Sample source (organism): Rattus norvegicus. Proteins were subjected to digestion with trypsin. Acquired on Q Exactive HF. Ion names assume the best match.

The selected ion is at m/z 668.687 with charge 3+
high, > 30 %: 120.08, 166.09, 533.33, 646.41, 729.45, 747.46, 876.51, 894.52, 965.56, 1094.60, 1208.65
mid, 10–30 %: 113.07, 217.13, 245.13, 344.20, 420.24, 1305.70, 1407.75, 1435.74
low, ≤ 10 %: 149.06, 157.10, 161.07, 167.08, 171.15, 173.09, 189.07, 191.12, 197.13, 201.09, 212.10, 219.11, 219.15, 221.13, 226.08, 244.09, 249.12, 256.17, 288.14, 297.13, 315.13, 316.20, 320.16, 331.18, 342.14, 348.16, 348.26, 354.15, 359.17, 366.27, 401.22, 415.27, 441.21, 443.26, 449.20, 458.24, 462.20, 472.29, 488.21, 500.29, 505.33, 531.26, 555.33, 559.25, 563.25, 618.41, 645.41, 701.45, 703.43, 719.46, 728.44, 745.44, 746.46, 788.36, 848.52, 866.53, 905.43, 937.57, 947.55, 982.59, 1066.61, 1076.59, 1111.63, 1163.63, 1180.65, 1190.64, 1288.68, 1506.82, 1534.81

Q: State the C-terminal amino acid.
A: Phenylalanine, symbol F.

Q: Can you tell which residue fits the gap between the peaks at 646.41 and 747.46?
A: Here the gap is 101.05, a match for threonine (T) with its residue mass of 101.05.

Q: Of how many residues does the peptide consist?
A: The peptide has 15 residues.

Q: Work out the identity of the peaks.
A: 166.09 y1 +F, 297.13 y2 +M, 354.15 y3 +G, 420.24 b1 +(tmtpro)-D, 533.33 b2 +I, 646.41 b3 +L, 747.46 b4 +T, 894.52 b5 +F, 965.56 b6 +A, 1094.60 b7 +E, 1208.65 b8 +N, 1305.70 b9 +P, 729.45 b4-H2O, 876.51 b5-H2O, 947.55 b6-H2O, 1076.59 b7-H2O, 1190.64 b8-H2O, 1288.68 b9-NH3, 1435.74 b10-NH3, 1534.81 b11-NH3, 505.33 a2, 618.41 a3, 719.46 a4, 866.53 a5, 937.57 a6, 1066.61 a7, 1180.65 a8, 157.10 internal-VG, 161.07 internal-GM-CO, 173.09 internal-AE-CO, 189.07 internal-GM, 191.12 internal-FA-CO, 201.09 internal-AE, 212.10 internal-NP, 217.13 internal-PF-CO, 219.11 internal-FA, 221.13 internal-TF-CO, 226.08 internal-EN-H2O, 244.09 internal-EN, 245.13 internal-PF, 249.12 internal-TF, 256.17 internal-VVG, 288.14 internal-VGM, 315.13 internal-AEN, 320.16 internal-TFA, 344.20 internal-PFV, 348.16 internal-FAE, 359.17 internal-NPF, 443.26 internal-PFVV, 449.20 internal-TFAE, 458.24 internal-NPFV, 462.20 internal-FAEN, 488.21 internal-ENPF, 500.29 internal-PFVVG, 120.08 F immonium

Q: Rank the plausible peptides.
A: (tmtpro)-DILTFAENPFVVGMF - very high